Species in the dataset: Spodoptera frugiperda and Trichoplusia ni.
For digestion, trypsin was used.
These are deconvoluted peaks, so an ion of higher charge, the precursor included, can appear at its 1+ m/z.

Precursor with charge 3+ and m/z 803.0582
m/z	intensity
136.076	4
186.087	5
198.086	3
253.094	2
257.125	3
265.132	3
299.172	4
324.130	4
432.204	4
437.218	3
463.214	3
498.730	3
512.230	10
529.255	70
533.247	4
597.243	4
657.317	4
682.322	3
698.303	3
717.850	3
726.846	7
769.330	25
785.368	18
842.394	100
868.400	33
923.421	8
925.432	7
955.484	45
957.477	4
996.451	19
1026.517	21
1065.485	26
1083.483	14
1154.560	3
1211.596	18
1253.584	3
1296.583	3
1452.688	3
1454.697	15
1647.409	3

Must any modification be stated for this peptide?
Yes, namely carbamidomethylation on C5 and carbamidomethylation on C23.

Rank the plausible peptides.
HDALC(cam)TAVGASLGQALGGAQPPC(cam)R - secure

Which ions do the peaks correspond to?
186.09 = internal GQ; 253.09 = b2; 257.13 = internal GQA; 265.13 = y4 2+; 299.17 = internal LGQ; 324.13 = b3; 432.20 = y3; 437.22 = b4; 463.21 = b9 2+; 498.73 = b10 2+; 512.23 = y4-NH3; 529.26 = y4; 533.25 = b11-H2O 2+; 597.24 = b5; 657.32 = y5; 682.32 = b14-H2O 2+; 698.30 = b6; 717.85 = b15-H2O 2+; 726.85 = b15 2+; 769.33 = b7; 785.37 = y7; 842.39 = y8; 868.40 = b8; 925.43 = b9; 955.48 = y9; 996.45 = b10; 1026.52 = y10; 1065.49 = b11-H2O; 1083.48 = b11; 1154.56 = y11; 1211.60 = y12; 1253.58 = b13; 1452.69 = b15

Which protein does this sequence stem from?
Fatty-acid amide hydrolase 2 isoform X1 (LOC113503701, A0A7E5WLE5, Trichoplusia ni), residues 521 to 544.

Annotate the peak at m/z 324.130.
m/z 324.130 is due to b3, that is, the first 3 residues (HDA), charge 1+.

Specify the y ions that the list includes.
y3, y4, y5, y7, y8, y9, y10, y11 and y12.